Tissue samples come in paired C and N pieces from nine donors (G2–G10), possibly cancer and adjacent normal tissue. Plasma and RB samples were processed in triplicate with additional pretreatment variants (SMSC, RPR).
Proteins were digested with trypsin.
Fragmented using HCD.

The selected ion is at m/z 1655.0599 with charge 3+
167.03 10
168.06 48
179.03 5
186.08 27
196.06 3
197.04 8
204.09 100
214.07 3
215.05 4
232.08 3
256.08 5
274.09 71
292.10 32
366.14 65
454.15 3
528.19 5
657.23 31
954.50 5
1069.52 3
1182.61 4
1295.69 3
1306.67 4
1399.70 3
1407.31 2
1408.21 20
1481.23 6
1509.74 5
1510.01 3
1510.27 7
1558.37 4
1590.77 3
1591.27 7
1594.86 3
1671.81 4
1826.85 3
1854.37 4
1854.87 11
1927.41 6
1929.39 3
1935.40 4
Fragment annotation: 168.06 is oxonium HexNAc-2H2O | 186.08 is oxonium HexNAc-H2O | 204.09 is oxonium HexNAc | 274.09 is oxonium NeuAc-H2O | 292.10 is oxonium NeuAc | 366.14 is oxonium HexHexNAc | 528.19 is oxonium Hex2HexNAc | 657.23 is oxonium HexHexNAcNeuAc | 954.50 is y8 | 1069.52 is y9 | 1182.61 is y10 | 1295.69 is y11 | 1306.67 is Y0²⁺ | 1408.21 is Y1²⁺ | 1481.23 is Y1+Fuc²⁺ | 1509.74 is Y2²⁺ | 1590.77 is Y3²⁺ | 1591.27 is Y3²⁺ iso1 | 1594.86 is y13 | 1671.81 is Y4²⁺
Proposed peptides:
1) AFEN(+2350.83)VTDLQWLILDHNLLENSK (confidence 0.90)
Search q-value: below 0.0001